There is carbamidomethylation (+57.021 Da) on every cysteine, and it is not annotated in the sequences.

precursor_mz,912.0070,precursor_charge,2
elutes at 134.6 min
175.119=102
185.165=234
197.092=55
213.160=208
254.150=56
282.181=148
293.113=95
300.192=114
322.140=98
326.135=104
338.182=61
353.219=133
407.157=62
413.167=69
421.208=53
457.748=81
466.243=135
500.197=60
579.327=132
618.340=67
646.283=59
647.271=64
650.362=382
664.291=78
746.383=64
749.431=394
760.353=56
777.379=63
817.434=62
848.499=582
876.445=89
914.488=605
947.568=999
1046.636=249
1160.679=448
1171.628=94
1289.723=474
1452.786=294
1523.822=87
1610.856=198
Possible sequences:
  VLSAYENVVVVAIQYR, probability 0.99
Molecular formula: C84H135N21O24 | Calculated monoisotopic mass: 1821.9989 Da | Matched intensity: 79% | Backbone bonds with an ion: 14 of 15 | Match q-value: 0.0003 | Measured neutral mass: 1821.999 Da | Stretches of unproven order: V1-L2
Peak labels:
mz,ion
947.568,y8
848.499,y7
1289.723,y11
1160.679,y10
749.431,y6
650.362,y5
1452.786,y12
1046.636,y9
185.165,a2
213.160,b2
1610.856,y14
282.181,b3-H2O
466.243,y3
353.219,b4-H2O
579.327,y4
300.192,b3
175.119,y1
322.140,int SAY
293.113,int YE
876.445,b8
1523.822,y13
777.379,b7
407.157,int YEN
338.182,y2
760.353,b7-NH3

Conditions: The sample is from Rattus norvegicus. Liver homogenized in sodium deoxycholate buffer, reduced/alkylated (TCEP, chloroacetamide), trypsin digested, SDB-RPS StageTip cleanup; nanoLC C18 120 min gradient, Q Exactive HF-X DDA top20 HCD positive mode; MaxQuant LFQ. The sample: strain: Sprague-Dawley; material: liver; treatment: none (standard diet alone); dose: 0 mg/kg body weight; medium: standard diet; time: 12 weeks. Peptides were produced with trypsin as the protease. The method of fragmentation was HCD.